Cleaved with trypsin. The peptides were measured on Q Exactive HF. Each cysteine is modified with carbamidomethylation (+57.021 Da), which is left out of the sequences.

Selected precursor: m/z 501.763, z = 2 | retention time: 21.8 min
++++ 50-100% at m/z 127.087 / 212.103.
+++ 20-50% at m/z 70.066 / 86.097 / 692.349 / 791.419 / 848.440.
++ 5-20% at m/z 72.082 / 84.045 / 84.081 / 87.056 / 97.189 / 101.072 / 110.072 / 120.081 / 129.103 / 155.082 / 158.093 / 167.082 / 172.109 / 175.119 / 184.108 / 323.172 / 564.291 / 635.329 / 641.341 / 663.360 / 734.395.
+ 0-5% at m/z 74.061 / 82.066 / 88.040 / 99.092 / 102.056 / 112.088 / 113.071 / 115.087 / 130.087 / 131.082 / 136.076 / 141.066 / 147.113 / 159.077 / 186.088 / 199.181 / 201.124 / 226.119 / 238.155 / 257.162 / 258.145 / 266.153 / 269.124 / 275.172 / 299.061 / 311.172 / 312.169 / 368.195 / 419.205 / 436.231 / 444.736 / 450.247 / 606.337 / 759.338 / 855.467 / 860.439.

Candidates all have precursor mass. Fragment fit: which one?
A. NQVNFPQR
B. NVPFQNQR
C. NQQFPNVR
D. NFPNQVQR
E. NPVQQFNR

Option E.

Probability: 99%
Fragment matches: 212.103 is b2, 70.066 is immonium P, 692.349 is y5, 791.419 is y6, 175.119 is y1, 184.108 is a2, 72.082 is immonium V, 120.081 is immonium F, 564.291 is y4, 158.093 is y1-NH3, 87.056 is a1, 101.072 is immonium Q, 84.045 is immonium Q-NH3, 444.736 is y7++, 311.172 is b3, 112.088 is immonium R-NH3, 419.205 is y3-NH3, 436.231 is y3